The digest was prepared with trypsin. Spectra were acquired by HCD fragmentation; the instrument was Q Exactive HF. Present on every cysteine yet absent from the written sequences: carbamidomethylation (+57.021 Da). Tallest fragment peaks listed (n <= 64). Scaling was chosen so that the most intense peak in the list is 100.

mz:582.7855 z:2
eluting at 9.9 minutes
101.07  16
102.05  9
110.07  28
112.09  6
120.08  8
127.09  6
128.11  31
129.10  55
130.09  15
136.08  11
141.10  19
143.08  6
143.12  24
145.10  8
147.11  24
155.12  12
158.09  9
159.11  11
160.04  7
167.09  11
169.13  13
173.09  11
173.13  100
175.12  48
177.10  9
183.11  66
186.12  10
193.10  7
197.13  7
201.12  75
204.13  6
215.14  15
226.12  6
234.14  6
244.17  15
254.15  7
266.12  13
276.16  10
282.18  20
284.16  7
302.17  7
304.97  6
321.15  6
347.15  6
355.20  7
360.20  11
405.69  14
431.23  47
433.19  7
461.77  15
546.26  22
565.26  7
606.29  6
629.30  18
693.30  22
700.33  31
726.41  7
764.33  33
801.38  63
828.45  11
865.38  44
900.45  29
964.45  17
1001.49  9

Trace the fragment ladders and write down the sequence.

The precursor's neutral mass is 1163.556 Da, given m/z 582.7855 and charge 2+.

Beginning at water plus a proton (19.018), read the y ions from the C-terminus:
y1 175.12: +156.10 = R
y3 360.20: +185.08 = a gap, perhaps A + N, or G + Q
y4 431.23: +71.03 = A
y5 546.26: +115.03 = D
y6 693.30: +147.04 = M(+15.99)
y7 764.33: +71.03 = A
y8 865.38: +101.05 = T
y9 964.45: +99.07 = V
Remainder from the last y ion to MH+: 200.11 = a gap, perhaps L/I + S, or T + V

These singly charged ions give only part of the sequence: [200.11 Da]VTAM[+15.9949]DA[185.08 Da]R.

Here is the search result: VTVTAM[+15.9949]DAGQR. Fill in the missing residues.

200.11: VT, 200.116 by calculation
185.08: GQ, 185.080 by calculation
Total: 1163.560 Da calculated, 1163.556 Da from the precursor.

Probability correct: 99%
Matched peaks: 173.13 = a(2)+ | 201.12 = b(2)+ | 183.11 = b(2)-H2O+ | 801.38 = y(8)-CH4SO+ | 175.12 = y(1)+ | 431.23 = y(4)+ | 865.38 = y(8)+ | 764.33 = y(7)+ | 700.33 = y(7)-CH4SO+ | 900.45 = y(9)-CH4SO+ | 546.26 = y(5)+ | 693.30 = y(6)+ | 282.18 = b(3)-H2O+ | 629.30 = y(6)-CH4SO+ | 964.45 = y(9)+ | 101.07 = immonium Q | 173.09 = TA internal | 360.20 = y(3)+ | 158.09 = y(1)-NH3+ | 1001.49 = y(10)-CH4SO+ | 145.10 = TA-CO internal | 302.17 = TVT internal | 433.19 = y(8)++ | 284.16 = TVT-H2O internal | 347.15 = y(6)++ | 112.09 = immonium R-NH3